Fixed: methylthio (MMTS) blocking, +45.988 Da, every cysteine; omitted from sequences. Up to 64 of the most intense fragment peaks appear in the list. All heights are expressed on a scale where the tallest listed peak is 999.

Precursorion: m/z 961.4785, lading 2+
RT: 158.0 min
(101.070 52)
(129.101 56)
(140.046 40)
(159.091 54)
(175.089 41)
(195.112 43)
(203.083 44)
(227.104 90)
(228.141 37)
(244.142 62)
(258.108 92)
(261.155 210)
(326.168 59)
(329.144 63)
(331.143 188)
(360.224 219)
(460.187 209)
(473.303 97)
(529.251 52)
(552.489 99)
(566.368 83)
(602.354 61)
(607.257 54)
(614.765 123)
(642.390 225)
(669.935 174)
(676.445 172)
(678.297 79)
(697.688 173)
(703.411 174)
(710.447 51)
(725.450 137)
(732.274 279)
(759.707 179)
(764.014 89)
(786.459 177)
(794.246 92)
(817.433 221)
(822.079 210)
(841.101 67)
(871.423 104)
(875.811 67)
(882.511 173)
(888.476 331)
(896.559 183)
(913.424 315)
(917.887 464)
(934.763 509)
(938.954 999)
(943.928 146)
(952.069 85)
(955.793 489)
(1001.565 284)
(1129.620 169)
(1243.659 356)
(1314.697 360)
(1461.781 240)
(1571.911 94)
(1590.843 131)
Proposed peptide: not identified
Observed mass: 1920.942 Da

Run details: This one is from Paramecium triaurelia. For digestion, trypsin was used. For these measurements the instrument was LTQ Orbitrap Elite.